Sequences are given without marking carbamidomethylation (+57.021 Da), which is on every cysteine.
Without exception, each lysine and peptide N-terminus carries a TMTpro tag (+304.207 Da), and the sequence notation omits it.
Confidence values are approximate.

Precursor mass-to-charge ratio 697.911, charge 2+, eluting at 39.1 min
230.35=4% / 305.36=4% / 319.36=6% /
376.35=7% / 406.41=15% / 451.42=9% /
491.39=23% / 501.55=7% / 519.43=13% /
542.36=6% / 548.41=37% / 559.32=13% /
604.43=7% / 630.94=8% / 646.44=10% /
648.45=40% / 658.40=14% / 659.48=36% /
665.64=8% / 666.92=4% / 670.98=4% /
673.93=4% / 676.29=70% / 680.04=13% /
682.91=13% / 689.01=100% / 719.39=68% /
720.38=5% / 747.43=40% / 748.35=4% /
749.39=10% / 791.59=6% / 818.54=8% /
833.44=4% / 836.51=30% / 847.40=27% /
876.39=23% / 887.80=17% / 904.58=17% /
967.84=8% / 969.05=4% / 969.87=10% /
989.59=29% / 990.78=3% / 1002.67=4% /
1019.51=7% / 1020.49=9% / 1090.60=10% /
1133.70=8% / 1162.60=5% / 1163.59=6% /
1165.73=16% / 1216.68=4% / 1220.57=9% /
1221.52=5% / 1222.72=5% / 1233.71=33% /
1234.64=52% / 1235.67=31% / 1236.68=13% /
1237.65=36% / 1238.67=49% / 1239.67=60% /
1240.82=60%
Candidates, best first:
1. ADLDQPK (very strong)
Calculated monoisotopic mass: 1393.8062 Da
Explained intensity: 33%
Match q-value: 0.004
From protein: Torsin-4A (TOR4A, Q9NXH8)
Position in protein: 69-75
Taxon: Homo sapiens
Observed mass: 1393.807 Da
Order not shown by the fragments: none
Labelled peaks: 376.35 b1; 451.42 y1; 491.39 b2; 548.41 y2; 604.43 b3; 658.40 y3-H2O; 676.29 y3; 689.01 precursor-H2O(2+); 719.39 b4; 720.38 b4 isotope; 791.59 y4; 847.40 b5; 904.58 y5; 1002.67 y6-NH3; 1019.51 y6

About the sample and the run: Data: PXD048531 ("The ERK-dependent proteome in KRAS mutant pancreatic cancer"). Species sampled: Homo sapiens. The sample: material: cultured cells; health: pancreatic ductal adenocarcinoma (KRAS mutant); extract: total peptides (global proteome); multiplexed conditions: SCH772984 1 uM vs vehicle (DMSO), 1 h and 24 h; fraction: 15. The digesting enzyme was trypsin. Note that the data were acquired on Orbitrap Fusion Lumos with CID fragmentation. Expect fragment mass errors of up to 0.5 m/z.